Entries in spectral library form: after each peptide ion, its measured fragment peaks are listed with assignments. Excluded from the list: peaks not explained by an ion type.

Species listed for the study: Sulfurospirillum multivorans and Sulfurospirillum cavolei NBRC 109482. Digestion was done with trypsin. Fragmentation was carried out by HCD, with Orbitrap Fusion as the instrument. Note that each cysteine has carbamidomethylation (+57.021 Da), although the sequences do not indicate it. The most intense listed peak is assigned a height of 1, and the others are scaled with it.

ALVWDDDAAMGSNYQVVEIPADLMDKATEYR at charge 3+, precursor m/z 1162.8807
1751.871 : 0.12 [y15 13C];
1750.871 : 0.10 [y15];
1651.802 : 0.12 [y14];
1602.723 : 0.16 [y28++ 13C];
1602.216 : 0.07 [y28++];
1522.759 : 0.11 [y13];
1509.180 : 0.10 [y27++];
1409.674 : 1.00 [y12];
1394.155 : 0.06 [y25++];
1336.641 : 0.08 [y24++];
1301.622 : 0.34 [y23++ 13C];
1301.122 : 0.16 [y23++];
1266.104 : 0.40 [y22++ 13C];
1265.603 : 0.20 [y22++];
1200.583 : 0.52 [y21++ 13C];
1200.082 : 0.31 [y21++];
1172.073 : 0.10 [y20++ 13C];
1171.572 : 0.05 [y20++];
1126.557 : 0.17 [y9];
1013.473 : 0.10 [y8];
957.433 : 0.12 [b9];
886.395 : 0.12 [b8];
882.432 : 0.11 [y7];
875.939 : 0.14 [y15++];
826.406 : 0.09 [y14++];
815.358 : 0.06 [b7];
767.406 : 0.24 [y6];
762.385 : 0.15 [y13++ 13C];
761.884 : 0.10 [y13++];
705.341 : 0.90 [y12++];
639.310 : 0.16 [y5];
585.306 : 0.06 [b5];
568.273 : 0.09 [y4];
532.168 : 0.15 [internal WDDD];
470.276 : 0.16 [b4];
417.141 : 0.08 [internal WDD];
417.125 : 0.06 [internal DDDA];
401.182 : 0.11 [internal VWD];
373.136 : 0.06 [internal DDAA];
338.182 : 0.20 [y2];
302.113 : 0.06 [internal WD];
286.155 : 0.14 [internal VW];
284.197 : 0.42 [b3];
284.124 : 0.08 [internal PAD];
258.160 : 0.06 [internal VW-CO];
229.118 : 0.06 [internal VE];
185.129 : 0.79 [b2];
175.119 : 0.10 [y1];
159.092 : 0.31 [immonium W];
157.134 : 0.31 [a2];
136.076 : 0.07 [immonium Y]
Assignment confidence: 0.99

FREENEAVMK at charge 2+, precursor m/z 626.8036
1106.495 : 0.38 [b9];
1088.508 : 0.01 [y9-NH3];
1078.500 : 0.19 [a9];
975.454 : 1.00 [b8];
958.426 : 0.01 [b8-NH3];
949.431 : 0.06 [y8];
947.459 : 0.46 [a8];
876.386 : 0.73 [b7];
859.354 : 0.02 [b7-NH3];
848.391 : 0.07 [a7];
820.388 : 0.01 [y7];
805.349 : 0.34 [b6];
777.354 : 0.05 [a6];
691.346 : 0.02 [y6];
676.306 : 0.05 [b5];
618.293 : 0.05 [precursor-NH3++];
617.798 : 0.03 [precursor-H2O++];
577.303 : 0.01 [y5];
562.263 : 0.06 [b4];
544.758 : 0.01 [y9-NH3++];
488.231 : 0.03 [b8++];
448.259 : 0.09 [y4];
438.696 : 0.14 [b7++];
433.219 : 0.01 [b3];
430.182 : 0.04 [b7-NH3++];
429.691 : 0.03 [b7-H2O++];
403.178 : 0.13 [b6++];
394.664 : 0.03 [b6-NH3++];
377.222 : 0.11 [y3];
338.656 : 0.01 [b5++];
304.177 : 0.03 [b2];
287.150 : 0.06 [b2-NH3];
278.153 : 0.69 [y2];
261.127 : 0.02 [y2-NH3];
260.143 : 0.09 [y2-H2O];
147.113 : 0.49 [y1];
130.086 : 0.19 [y1-NH3];
129.102 : 0.34 [y1-H2O];
120.081 : 0.10 [immonium F];
104.053 : 0.05 [immonium M]
Assignment confidence: 0.99

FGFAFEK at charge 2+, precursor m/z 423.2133
698.352 : 0.19 [y6];
641.331 : 0.08 [y5];
494.261 : 0.10 [y4];
277.118 : 0.03 [internal FE];
276.155 : 0.07 [y2];
276.134 : 0.09 [internal GFA];
258.145 : 0.11 [y2-H2O];
249.123 : 0.02 [internal FE-CO];
219.113 : 0.08 [internal FA];
205.097 : 0.09 [b2];
191.118 : 0.05 [internal FA-CO];
187.087 : 0.05 [b2-H2O];
177.102 : 0.08 [a2];
147.113 : 0.34 [y1];
130.086 : 0.17 [y1-NH3];
129.102 : 0.41 [y1-H2O];
120.081 : 1.00 [immonium F]
Assignment confidence: 0.99